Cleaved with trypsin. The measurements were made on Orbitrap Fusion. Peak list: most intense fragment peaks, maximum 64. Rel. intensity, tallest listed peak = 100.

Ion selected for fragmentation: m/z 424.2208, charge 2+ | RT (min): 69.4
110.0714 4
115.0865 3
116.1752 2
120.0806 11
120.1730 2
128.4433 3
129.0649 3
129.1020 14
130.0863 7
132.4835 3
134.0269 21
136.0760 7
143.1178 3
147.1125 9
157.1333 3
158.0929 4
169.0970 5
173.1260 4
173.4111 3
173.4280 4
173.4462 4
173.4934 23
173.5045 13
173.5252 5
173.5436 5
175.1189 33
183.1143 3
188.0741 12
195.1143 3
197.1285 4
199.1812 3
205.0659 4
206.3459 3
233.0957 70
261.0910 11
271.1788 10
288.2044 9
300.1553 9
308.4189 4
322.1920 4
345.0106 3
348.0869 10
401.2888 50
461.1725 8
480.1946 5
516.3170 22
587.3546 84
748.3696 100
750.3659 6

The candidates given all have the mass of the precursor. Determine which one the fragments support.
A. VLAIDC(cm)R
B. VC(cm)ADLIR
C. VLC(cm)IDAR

Best fit: B
The b and y ions that match come to 2 for A, 7 for B and 2 for C.

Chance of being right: 99%
What each peak is:
y1-NH3 158.0929
y1 175.1189
a2 233.0957
b2 261.0910
y2-NH3 271.1788
y2 288.2044
internal ADL 300.1553
internal C(cm)AD 348.0869
y3 401.2888
internal C(cm)ADL 461.1725
y4 516.3170
y5 587.3546
y6 748.3696